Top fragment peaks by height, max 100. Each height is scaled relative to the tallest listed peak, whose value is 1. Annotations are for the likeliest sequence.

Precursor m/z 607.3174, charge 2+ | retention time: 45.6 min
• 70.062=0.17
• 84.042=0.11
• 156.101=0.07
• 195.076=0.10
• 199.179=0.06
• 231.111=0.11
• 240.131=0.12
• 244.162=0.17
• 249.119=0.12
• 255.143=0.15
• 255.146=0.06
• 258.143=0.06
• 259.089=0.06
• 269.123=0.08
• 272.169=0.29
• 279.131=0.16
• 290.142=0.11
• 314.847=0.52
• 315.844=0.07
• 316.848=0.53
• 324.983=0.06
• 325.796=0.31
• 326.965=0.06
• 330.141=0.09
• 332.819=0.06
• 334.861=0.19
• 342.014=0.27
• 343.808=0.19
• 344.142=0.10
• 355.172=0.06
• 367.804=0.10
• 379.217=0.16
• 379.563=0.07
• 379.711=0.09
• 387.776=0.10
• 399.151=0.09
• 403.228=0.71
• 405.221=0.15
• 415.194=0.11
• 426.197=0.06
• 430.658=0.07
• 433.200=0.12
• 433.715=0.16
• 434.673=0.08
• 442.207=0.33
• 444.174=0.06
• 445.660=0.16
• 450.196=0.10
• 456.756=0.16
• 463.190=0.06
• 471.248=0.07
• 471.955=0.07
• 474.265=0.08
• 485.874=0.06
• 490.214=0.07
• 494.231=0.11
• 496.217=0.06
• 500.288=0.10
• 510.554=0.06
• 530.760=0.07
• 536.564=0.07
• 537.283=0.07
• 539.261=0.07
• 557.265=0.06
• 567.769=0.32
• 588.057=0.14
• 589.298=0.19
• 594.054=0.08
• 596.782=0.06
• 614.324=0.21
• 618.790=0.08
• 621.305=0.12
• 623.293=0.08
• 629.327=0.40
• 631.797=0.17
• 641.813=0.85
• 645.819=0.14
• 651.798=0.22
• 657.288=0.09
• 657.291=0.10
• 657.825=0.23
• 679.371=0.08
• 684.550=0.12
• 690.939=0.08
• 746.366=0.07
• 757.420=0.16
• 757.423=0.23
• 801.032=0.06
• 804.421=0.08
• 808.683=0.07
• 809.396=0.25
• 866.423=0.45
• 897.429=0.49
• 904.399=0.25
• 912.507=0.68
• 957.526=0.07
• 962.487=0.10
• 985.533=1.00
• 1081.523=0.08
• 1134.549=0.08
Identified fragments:
* 985.533 = y_8
* 629.327 = y_5
* 272.169 = y_2
* 757.420 = y_6
* 379.217 = y_6^2
* 500.288 = y_4
* 344.142 = b_3
* 255.146 = y_2-NH3
Candidates:
- DIDLKEEVPR 90%
Modifications: none
Monoisotopic mass: 1212.6350 Da
Precursor mass error: -12.2 ppm
Bond coverage: 6 of 9
Observed mass: 1212.620 Da
Stretches of unproven order: D1-I2, E7-V8, P9-R10

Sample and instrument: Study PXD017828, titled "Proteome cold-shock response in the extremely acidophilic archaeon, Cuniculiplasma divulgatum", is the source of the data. The origin of the sample is Cuniculiplasma divulgatum. Conditions of this sample: strain: S5 (JCM 30642T); material: cells; medium: modified DSMZ medium 88. Digested with trypsin.